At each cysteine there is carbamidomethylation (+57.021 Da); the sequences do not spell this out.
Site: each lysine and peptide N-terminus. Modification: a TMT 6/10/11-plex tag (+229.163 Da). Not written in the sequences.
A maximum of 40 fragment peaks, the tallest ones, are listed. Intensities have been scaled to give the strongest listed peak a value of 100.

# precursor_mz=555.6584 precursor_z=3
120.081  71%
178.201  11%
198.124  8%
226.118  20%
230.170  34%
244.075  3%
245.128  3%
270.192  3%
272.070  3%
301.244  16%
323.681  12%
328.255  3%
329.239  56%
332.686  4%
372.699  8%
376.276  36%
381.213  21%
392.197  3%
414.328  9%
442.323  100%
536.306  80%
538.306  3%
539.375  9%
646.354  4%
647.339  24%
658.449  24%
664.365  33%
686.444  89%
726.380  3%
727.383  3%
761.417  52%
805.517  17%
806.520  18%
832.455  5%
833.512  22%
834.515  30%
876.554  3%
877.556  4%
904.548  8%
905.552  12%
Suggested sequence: VIPFFAPQCK, very strong
Modified residues: only the fixed ones
Precursor error: +0.5 ppm
Share of listed intensity explained: 88%
Bonds covered: 9 of 9
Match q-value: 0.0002
Protein: All-trans-retinol dehydrogenase [NAD(+)] ADH4 (Adh4, Q9QYY9)
Position in protein: 90-99
Protein's organism: Mus musculus
Peak annotations: 442.323 b2+, 686.444 b4+, 536.306 y2+, 120.081 imm F, 329.239 b1+, 761.417 y4+, 376.276 y1+, 230.170 tag ion, 664.365 y3+, 658.449 a4+, 647.339 y3-NH3+, 833.512 b5+, 381.213 y4++, 226.118 internal PQ, 805.517 a5+, 301.244 a1+, 414.328 a2+, 539.375 b3+, 372.699 y4-NH3++, 198.124 internal PQ-CO, 904.548 b6+, 832.455 y5+, 332.686 y3++, 646.354 y3-H2O+, 245.128 internal PF, 876.554 a6+, 392.197 internal PFF

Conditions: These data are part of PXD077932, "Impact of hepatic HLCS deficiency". Taxonomy: Mus musculus. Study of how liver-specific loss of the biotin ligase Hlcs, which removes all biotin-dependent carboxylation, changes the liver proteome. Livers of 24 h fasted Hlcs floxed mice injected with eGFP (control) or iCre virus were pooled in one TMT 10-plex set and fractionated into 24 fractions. Recorded for this sample: run type: fraction series; material: liver; genotype: Hlcs floxed; time: 24 h fasted; tmt mix: eGFP-injected control and iCre-injected Hlcs liver knockout; fraction: 24. The protein sample was treated with trypsin for digestion. Run on Orbitrap Fusion Lumos, fragmented with HCD.